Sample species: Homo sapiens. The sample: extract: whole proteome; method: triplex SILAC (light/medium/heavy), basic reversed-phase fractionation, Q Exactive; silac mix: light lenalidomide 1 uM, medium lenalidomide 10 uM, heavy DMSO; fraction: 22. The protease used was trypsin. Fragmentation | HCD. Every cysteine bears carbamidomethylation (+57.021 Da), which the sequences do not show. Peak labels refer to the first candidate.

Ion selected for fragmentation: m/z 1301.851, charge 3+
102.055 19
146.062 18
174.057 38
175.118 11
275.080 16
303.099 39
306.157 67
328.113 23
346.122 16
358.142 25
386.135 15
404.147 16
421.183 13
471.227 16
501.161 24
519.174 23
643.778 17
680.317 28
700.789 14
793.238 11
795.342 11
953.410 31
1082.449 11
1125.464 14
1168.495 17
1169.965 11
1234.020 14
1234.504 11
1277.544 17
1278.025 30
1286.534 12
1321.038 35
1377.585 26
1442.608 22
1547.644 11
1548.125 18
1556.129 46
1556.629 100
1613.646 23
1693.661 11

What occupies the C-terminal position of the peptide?
The residue is arginine (R).

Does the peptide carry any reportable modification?
Yes. The peptide carries the following: acetylation on the N-terminus.

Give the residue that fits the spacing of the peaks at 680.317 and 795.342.
Here the gap is 115.025, a match for aspartate (D) with its residue mass of 115.027.

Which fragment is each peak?
y1: 175.118
y2: 306.157
y3: 421.183
y5: 680.317
y6: 795.342
y8: 953.410
y9: 1082.449
y11: 1286.534
y11^2: 643.778
y12^2: 700.789
y21^2: 1168.495
y22^2: 1234.020
y23^2: 1277.544
y24^2: 1321.038
y25^2: 1377.585
y28^2: 1556.129
b1: 174.057
b2: 303.099
b3: 404.147
b4: 519.174
b6: 793.238
y28-NH3^2: 1547.644
b3-H2O: 386.135
b4-H2O: 501.161
a1: 146.062
int(CN): 275.080
int(ETD-H2O): 328.113
int(ETD): 346.122
int(PME): 358.142
int(PMEL): 471.227
imm(E): 102.055
y28^2 M+1: 1556.629

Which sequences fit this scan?
[Acetyl]-METDCNPMELSSMSGFEEGSELNGFEGTDMKDMR
P(correct): 99%